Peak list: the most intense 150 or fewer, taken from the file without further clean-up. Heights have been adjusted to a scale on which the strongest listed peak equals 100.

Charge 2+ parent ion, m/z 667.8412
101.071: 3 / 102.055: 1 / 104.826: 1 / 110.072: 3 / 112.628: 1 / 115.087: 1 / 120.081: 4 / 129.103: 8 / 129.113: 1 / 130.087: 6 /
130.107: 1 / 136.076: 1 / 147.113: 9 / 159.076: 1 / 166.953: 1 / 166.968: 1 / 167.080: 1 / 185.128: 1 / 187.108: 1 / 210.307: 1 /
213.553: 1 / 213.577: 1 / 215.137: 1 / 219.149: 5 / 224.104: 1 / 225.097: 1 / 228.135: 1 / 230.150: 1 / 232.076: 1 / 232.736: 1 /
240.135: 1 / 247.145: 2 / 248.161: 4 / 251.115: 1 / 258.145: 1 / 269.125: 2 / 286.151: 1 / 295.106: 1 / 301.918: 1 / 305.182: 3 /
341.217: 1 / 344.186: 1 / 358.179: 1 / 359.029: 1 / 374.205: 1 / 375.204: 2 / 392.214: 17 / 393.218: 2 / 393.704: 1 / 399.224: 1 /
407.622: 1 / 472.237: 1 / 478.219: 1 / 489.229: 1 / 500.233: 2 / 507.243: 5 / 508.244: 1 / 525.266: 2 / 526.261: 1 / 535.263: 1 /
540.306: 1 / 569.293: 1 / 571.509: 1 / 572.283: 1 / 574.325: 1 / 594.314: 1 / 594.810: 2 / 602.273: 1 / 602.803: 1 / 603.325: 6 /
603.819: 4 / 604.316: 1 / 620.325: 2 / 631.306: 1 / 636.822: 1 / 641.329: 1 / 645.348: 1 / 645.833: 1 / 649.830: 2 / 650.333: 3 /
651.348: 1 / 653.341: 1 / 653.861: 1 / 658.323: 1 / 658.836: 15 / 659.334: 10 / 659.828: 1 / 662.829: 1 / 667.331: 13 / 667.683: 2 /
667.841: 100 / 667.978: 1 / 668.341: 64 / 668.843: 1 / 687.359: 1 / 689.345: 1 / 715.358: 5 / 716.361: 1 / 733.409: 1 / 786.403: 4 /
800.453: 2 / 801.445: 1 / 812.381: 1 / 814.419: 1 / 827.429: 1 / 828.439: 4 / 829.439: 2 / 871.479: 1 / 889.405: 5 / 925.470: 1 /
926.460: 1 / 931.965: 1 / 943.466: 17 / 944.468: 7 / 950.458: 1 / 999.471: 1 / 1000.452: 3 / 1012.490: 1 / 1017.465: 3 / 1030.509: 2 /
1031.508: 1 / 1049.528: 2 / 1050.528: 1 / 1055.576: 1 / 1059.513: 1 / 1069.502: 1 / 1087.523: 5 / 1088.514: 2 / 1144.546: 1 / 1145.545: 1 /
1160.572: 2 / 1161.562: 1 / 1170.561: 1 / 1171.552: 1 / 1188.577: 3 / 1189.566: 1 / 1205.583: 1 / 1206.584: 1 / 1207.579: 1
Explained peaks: a1 at 102.055 | y1-18 at 129.103 | imm R at 129.113 | y1-17 at 130.087 | y1-18+i at 130.107 | y1 at 147.113 | GT internal at 159.076 | NL internal at 228.135 | y2-18 at 230.150 | y2 at 248.161 | b2-17 at 269.125 | b2 at 286.151 | y3 at 305.182 | NLI internal at 341.217 | b6^2 at 358.179 | y4-18 at 374.205 | y4 at 392.214 | y4+i at 393.218 | b8^2 at 472.237 | y5-18 at 489.229 | y5 at 507.243 | y5+i at 508.244 | y10^2 at 525.266 | b10-18^2 at 535.263 | y11-18^2 at 594.314 | y11-17^2 at 594.810 | b5 at 602.273 | y11^2 at 603.325 | y6 at 620.325 | precursor-18^2 at 658.836 | precursor-18^2+i at 659.334 | precursor^2 at 667.841 | precursor^2+i at 668.341 | precursor^2+2i at 668.843 | a6 at 687.359 | b6 at 715.358 | b6+i at 716.361 | y7 at 733.409 | b7 at 828.439 | b7+i at 829.439 | b8 at 943.466 | b8+i at 944.468 | y9 at 950.458 | b9-18 at 1012.490 | b9 at 1030.509 | b9+i at 1031.508 | y10 at 1049.528 | y10+i at 1050.528 | b10-18 at 1069.502 | b10 at 1087.523 | a11 at 1160.572 | b11-18 at 1170.561 | b11 at 1188.577
Ranking:
1) ERVCNLIDSGTK | 0.99
Chemical formula: C54H95N17O20S; Neutral mass: 1333.668 Da

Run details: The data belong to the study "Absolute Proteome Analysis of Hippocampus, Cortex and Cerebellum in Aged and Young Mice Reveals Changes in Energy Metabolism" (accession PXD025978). Organism(s): Mus musculus. Experimental condition: strain: C57BL/10J; extract: SDS lysate, MED FASP LysC and trypsin digest. Protein digestion was performed with trypsin. For these measurements the instrument was Q Exactive HF and fragmentation was done by HCD.